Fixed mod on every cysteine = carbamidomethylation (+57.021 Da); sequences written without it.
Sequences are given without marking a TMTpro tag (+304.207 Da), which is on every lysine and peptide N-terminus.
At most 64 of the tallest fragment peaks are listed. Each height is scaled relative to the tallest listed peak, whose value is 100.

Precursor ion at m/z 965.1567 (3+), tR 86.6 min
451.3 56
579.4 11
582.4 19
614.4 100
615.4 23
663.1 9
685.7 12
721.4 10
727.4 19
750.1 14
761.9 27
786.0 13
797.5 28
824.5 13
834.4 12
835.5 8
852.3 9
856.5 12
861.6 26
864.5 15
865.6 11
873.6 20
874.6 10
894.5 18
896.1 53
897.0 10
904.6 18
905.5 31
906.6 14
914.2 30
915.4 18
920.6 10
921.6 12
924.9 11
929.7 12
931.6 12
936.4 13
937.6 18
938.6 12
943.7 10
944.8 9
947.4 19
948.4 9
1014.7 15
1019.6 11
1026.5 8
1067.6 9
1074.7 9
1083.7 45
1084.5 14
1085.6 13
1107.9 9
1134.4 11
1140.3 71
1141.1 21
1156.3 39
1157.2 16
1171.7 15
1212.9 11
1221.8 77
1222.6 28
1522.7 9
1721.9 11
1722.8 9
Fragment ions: y1 +K at 451.3 | y2 +Y at 614.4 | y3 +I at 727.4 | y4 +E at 856.5 | y7 +SID at 1171.7 | y13++ at 937.6 | b3 +TWE at 721.4 | b4 +L at 834.4 | b5 +A at 905.5 | b6 +N at 1019.6 | b10 at 1522.7 | b10++ at 761.9 | b11++ +A at 797.5 | b12 +Q at 1721.9 | b12++ at 861.6 | b16++ at 1083.7 | b17++ +I at 1140.3 | b18++ +Y at 1221.8 | y6-NH3 at 1067.6 | b13-H2O++ at 896.1 | b16-H2O++ at 1074.7 | b18-H2O++ at 1212.9 | y2 M+1 at 615.4 | b5 M+1 at 906.6 | b12 M+1 at 1722.8
First choice: TWELANN(+0.98)MQEAQSIDEIYK as its M+1 isotope (prob. 80%) / TWELANNMQ(+0.98)EAQSIDEIYK as its M+1 isotope (prob. 10%)

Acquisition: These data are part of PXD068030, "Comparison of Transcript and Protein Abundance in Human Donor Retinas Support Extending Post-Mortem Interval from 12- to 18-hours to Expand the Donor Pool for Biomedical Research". Biological source: Homo sapiens. Sample details: material: retina (macular punch inferior to fovea); mixed in multiplex: post-mortem interval 12 h and 18 h, 7 donors; fraction: high pH fraction 22% acetonitrile. The protein sample was treated with trypsin for digestion. Measured on Orbitrap Eclipse (CID). Fragments were measured at unit resolution, so match them within 0.5 m/z.